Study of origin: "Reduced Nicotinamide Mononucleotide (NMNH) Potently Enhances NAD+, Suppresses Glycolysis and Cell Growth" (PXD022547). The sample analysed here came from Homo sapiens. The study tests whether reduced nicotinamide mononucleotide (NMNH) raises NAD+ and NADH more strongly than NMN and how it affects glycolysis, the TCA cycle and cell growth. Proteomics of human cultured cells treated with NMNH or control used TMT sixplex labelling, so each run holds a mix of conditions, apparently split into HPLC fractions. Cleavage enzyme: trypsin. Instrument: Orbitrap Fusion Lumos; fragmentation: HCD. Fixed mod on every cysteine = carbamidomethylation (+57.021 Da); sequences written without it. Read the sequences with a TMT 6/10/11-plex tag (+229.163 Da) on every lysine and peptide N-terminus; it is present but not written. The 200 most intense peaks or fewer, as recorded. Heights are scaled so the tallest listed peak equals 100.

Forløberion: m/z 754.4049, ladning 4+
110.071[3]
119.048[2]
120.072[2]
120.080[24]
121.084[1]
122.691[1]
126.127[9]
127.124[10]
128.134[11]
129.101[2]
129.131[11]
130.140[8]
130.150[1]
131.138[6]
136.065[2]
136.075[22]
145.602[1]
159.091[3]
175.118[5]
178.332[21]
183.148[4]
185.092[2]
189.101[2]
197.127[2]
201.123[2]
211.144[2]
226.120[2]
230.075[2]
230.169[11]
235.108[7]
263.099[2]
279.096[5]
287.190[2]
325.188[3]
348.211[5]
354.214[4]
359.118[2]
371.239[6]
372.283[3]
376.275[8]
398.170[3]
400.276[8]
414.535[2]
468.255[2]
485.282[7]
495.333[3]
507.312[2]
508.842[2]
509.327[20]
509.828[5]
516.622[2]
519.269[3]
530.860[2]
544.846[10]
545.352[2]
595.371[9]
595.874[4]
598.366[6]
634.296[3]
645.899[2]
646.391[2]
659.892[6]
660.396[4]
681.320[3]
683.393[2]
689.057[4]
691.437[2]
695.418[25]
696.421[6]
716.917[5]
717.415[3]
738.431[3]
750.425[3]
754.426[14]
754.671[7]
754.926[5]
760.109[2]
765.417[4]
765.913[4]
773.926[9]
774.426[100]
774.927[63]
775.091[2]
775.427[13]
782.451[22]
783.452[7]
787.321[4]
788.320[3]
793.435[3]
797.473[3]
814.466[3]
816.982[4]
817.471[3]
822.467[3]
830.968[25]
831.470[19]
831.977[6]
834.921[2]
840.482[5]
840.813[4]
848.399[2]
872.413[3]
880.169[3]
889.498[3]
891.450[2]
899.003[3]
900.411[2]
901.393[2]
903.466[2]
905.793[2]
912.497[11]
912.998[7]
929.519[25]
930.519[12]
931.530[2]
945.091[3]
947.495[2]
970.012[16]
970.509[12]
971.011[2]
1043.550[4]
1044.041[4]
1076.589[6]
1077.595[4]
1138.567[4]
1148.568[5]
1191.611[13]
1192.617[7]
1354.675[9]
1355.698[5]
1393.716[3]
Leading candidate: GLPYKATENDIYN(deam)FFSPLNPVR (confidence 99%)
PTMs: deamidation on N13
Theoretical neutral mass: 3013.5955 Da
Precursor error: -1.7 ppm
Order not shown by the fragments: P3-K5, P20-V21
Identified fragments: 175.118 -> y(1); 371.239 -> y(3); 485.282 -> y(4); 598.366 -> y(5); 695.418 -> y(6); 348.211 -> y(6)²⁺; 782.451 -> y(7); 929.519 -> y(8); 1076.589 -> y(9); 1191.611 -> y(10); 1354.675 -> y(11); 287.190 -> b(1); 400.276 -> b(2); 509.327 -> b(5)²⁺; 544.846 -> b(6)²⁺; 595.371 -> b(7)²⁺; 659.892 -> b(8)²⁺; 716.917 -> b(9)²⁺; 774.426 -> b(10)²⁺; 830.968 -> b(11)²⁺; 912.497 -> b(12)²⁺; 970.012 -> b(13)²⁺; 1043.550 -> b(14)²⁺; 354.214 -> y(3)-NH3; 468.255 -> y(4)-NH3; 765.417 -> y(7)-NH3; 1355.698 -> y(21)-H2O²⁺; 765.913 -> b(10)-NH3²⁺; 372.283 -> a(2); 183.148 -> LP-CO internal; 185.092 -> SP internal; 197.127 -> PV internal; 211.144 -> LP internal; 230.075 -> ND internal; 235.108 -> FS internal; 279.096 -> YN(deam) internal; 325.188 -> PLN internal; 359.118 -> END internal; 120.080 -> imm(F); 136.075 -> imm(Y); 230.169 -> cleaved tag; 126.127 -> tag reporter; 127.124 -> tag reporter; 128.134 -> tag reporter; 129.131 -> tag reporter; 130.140 -> tag reporter; 131.138 -> tag reporter; 121.084 -> imm(F) 13C; 509.828 -> b(5)²⁺ 13C; 545.352 -> b(6)²⁺ 13C; 595.874 -> b(7)²⁺ 13C; 660.396 -> b(8)²⁺ 13C; 696.421 -> y(6) 13C; 717.415 -> b(9)²⁺ 13C; 774.927 -> b(10)²⁺ 13C; 775.427 -> b(10)²⁺ 13C2; 783.452 -> y(7) 13C; 831.470 -> b(11)²⁺ 13C; 831.977 -> b(11)²⁺ 13C2; 912.998 -> b(12)²⁺ 13C; 930.519 -> y(8) 13C; 931.530 -> y(8) 13C2; 970.509 -> b(13)²⁺ 13C; 971.011 -> b(13)²⁺ 13C2; 1077.595 -> y(9) 13C; 1192.617 -> y(10) 13C